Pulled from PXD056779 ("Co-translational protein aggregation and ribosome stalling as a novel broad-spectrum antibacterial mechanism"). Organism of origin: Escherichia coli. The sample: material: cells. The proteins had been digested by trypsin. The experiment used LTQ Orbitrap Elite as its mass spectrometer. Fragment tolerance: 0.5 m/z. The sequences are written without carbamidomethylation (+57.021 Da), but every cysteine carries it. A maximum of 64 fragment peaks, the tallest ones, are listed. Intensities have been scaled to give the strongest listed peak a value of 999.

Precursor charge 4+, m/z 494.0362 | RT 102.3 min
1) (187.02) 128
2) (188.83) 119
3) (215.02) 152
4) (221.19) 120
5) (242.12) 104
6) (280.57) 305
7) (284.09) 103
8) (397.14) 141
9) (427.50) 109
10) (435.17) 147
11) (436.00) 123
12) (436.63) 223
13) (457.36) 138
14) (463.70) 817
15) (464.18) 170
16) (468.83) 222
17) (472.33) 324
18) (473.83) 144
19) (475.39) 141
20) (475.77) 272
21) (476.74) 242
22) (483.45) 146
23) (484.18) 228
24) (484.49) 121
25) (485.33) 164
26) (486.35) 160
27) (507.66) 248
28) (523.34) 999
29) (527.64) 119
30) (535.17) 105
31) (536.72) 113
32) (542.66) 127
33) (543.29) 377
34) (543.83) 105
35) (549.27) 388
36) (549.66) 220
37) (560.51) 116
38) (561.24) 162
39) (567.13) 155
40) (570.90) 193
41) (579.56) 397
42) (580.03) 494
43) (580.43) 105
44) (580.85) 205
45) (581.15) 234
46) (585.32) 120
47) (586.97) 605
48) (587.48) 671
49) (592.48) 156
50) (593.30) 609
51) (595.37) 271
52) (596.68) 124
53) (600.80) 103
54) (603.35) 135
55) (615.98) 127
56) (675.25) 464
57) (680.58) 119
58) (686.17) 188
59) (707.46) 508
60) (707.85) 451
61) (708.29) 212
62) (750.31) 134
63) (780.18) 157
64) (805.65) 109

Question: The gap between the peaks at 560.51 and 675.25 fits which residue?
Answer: Subtraction gives 114.74, which matches the residue mass of aspartate (D) (115.03).

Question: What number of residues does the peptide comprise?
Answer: It contains 16 residues.

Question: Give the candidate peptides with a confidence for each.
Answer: TIIKESRPFILDYLHK (99%)

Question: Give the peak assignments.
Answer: 215.02 [b2]; 284.09 [y2]; 397.14 [y3]; 463.70 [b8++ or y11+++]; 472.33 [b12+++]; 536.72 [b9++]; 560.51 [y4]; 585.32 [b5]; 593.30 [b10++]; 675.25 [y5]; 707.46 [b12++]

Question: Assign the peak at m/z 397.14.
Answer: At m/z 397.14 the ion is y3, which denotes the last 3 residues (LHK), charge 1+.

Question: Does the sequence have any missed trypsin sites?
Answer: 1 found, after K4.

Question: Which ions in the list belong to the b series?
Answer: b2, b5, b9, b10 and b12.

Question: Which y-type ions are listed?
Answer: y2, y3, y4 and y5.